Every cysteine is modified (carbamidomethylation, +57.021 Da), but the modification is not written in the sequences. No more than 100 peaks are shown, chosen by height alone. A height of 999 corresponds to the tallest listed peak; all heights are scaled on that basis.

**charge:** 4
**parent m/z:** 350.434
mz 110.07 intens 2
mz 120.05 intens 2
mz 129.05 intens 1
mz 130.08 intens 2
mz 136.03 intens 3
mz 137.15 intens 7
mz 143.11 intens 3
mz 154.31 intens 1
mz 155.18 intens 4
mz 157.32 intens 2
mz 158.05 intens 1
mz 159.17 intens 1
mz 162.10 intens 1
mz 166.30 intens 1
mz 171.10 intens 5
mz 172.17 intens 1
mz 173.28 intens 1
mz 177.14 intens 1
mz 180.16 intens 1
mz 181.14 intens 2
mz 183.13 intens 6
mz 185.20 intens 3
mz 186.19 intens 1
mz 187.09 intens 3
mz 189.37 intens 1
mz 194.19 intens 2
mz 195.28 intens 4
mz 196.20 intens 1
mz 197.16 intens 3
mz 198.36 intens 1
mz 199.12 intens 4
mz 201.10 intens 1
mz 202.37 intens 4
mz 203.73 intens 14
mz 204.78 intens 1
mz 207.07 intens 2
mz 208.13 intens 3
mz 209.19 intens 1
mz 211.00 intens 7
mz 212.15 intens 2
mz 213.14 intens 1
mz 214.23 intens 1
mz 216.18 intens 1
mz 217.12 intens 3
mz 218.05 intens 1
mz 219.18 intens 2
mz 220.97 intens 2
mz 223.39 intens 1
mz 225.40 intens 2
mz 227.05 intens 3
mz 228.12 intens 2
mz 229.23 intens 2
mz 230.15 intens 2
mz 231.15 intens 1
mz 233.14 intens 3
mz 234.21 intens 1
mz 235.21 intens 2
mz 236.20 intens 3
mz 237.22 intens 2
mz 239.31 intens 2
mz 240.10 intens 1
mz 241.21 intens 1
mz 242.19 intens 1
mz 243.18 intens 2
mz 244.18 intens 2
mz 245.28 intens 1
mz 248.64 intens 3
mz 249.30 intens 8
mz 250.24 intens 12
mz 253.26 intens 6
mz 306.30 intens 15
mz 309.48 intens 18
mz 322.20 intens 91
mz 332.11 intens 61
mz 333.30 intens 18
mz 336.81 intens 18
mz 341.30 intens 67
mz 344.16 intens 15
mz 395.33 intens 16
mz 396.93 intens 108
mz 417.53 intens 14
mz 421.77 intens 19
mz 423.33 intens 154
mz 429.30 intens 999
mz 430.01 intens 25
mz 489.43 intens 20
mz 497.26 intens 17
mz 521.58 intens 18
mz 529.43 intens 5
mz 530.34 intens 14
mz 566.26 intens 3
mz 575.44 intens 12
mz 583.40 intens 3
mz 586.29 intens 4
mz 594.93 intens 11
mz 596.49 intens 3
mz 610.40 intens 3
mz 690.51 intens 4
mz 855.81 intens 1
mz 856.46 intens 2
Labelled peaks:
y9+++	396.93
b8+++	332.11
y10-H2O+++	423.33
b3-NH3	341.30
Peptide: LPFDHVFHHNK[Label:13C(6)15N(2)] (confident)
Calculated monoisotopic mass: 1397.7084 Da
Intensity explained: 20%
From protein: NADPH-dependent oxidoreductase (nfrA, Q99WJ6)
Residues: 178-188
Species: Staphylococcus aureus

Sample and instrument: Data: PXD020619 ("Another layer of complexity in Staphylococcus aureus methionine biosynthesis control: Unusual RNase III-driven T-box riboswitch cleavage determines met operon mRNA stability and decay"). Species: Staphylococcus aureus subsp. aureus str. Newman. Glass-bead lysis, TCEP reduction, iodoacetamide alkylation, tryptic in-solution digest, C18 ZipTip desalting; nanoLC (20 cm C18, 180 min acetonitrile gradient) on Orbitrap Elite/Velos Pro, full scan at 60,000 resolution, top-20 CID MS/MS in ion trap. Experimental condition: strain: Newman; material: cells; medium: chemically defined medium without methionine; treatment: methionine addition after methionine deprivation; dose: 10 mM methionine. The enzyme used for digestion was trypsin. Low-resolution MS/MS; allow 0.5 m/z on fragment masses.